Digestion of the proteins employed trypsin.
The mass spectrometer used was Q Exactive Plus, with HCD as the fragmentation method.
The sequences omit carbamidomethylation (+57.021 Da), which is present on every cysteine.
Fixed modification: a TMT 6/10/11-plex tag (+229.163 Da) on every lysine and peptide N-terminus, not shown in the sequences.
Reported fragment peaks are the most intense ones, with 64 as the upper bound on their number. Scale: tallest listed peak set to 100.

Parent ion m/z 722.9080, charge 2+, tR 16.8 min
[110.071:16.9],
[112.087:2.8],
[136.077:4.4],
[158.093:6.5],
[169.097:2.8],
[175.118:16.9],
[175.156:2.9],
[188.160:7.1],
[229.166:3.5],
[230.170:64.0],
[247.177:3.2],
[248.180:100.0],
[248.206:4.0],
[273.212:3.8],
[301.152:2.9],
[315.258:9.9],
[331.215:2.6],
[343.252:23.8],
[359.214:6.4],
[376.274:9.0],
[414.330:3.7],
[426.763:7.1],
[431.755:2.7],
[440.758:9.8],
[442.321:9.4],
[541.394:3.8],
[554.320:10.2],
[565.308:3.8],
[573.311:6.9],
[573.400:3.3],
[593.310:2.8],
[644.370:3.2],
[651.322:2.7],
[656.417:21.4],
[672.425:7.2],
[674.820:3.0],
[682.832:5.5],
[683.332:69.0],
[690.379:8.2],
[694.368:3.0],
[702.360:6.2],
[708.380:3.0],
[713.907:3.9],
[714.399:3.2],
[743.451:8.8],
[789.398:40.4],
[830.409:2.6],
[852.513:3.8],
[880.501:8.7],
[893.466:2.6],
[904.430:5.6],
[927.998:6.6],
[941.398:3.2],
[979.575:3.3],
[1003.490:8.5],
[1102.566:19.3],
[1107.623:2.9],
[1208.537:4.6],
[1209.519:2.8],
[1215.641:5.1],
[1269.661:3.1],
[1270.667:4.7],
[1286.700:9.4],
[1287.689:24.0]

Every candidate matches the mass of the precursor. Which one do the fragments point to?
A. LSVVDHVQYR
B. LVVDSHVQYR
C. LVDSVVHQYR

Answer: B (LVVDSHVQYR). Matched b and y ion counts: 11 for A, 17 for B and 11 for C.

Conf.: 99%
Ion assignments:
imm H 110.071
imm R-NH3 112.087
imm Y 136.077
y1-NH3+ 158.093
y1+ 175.118
cleaved tag 230.170
a1+ 315.258
b1+ 343.252
a2+ 414.330
b6-H2O++ 431.755
b6++ 440.758
b2+ 442.321
b3+ 541.394
b8++ 554.320
y4+ 565.308
b4+ 656.417
y5+ 702.360
p-H2O++ 713.907
p-NH3++ 714.399
b5+ 743.451
y6+ 789.398
a6+ 852.513
b6+ 880.501
y7+ 904.430
b7+ 979.575
y8+ 1003.490
y9+ 1102.566
b8+ 1107.623